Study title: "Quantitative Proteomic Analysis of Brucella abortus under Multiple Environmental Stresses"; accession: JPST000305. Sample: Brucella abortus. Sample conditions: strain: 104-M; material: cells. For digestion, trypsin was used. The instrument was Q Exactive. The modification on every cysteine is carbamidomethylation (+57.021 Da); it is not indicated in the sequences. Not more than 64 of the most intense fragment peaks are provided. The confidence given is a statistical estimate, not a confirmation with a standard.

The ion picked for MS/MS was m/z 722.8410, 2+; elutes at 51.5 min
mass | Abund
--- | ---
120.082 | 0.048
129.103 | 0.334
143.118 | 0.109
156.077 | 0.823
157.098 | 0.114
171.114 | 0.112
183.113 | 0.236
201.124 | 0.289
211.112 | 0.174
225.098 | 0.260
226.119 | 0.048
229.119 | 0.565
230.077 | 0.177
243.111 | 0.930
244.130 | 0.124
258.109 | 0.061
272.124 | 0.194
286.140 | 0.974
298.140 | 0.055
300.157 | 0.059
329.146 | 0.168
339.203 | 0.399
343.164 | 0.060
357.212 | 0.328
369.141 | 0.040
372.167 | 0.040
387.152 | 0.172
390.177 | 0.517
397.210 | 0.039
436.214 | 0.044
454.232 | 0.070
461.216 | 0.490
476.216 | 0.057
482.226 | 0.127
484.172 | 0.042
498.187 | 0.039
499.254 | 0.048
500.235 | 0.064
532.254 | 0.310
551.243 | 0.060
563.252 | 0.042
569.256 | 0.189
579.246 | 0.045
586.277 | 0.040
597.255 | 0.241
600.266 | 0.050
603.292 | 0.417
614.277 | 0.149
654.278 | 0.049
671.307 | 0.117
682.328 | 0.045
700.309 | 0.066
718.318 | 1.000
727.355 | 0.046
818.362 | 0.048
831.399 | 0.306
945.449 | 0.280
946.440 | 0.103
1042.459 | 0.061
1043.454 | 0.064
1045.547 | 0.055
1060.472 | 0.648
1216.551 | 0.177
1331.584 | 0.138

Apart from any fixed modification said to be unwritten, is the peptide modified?
No, there is none to report.

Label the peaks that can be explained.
[(156.077, "y1"), (243.111, "y2"), (390.177, "y3"), (461.216, "y4"), (532.254, "y5"), (603.292, "y6"), (718.318, "y7"), (831.399, "y8"), (945.449, "y9"), (1060.472, "y10"), (1216.551, "y12"), (1331.584, "y13"), (229.119, "b2"), (286.140, "b3"), (500.235, "b5"), (614.277, "b6"), (727.355, "b7"), (225.098, "y2-18"), (372.167, "y3-18"), (700.309, "y7-18"), (1042.459, "y10-18"), (1043.454, "y10-17"), (600.266, "y12-17^2"), (211.112, "b2-18"), (482.226, "b5-18"), (597.255, "b6-17"), (201.124, "a2"), (129.103, "int. GV-28"), (157.098, "int. GV"), (230.077, "int. DN"), (258.109, "int. DAA"), (272.124, "int. DGV"), (300.157, "int. IDA"), (329.146, "int. VDN"), (343.164, "int. DNI"), (387.152, "int. DGVD"), (120.082, "immonium F")]

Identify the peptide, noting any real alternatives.
IDGVDNIDAAAFSH
Est. probability: 99%

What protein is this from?
DhaL domain-containing protein (BruAb1_1615, Q57BP8), residues 95 to 108.

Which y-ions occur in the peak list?
y1, y2, y3, y4, y5, y6, y7, y8, y9, y10, y12 and y13.

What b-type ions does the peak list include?
b2, b3, b5, b6 and b7.

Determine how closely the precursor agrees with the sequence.
The computed m/z is 722.8388; the error is therefore +3.1 ppm.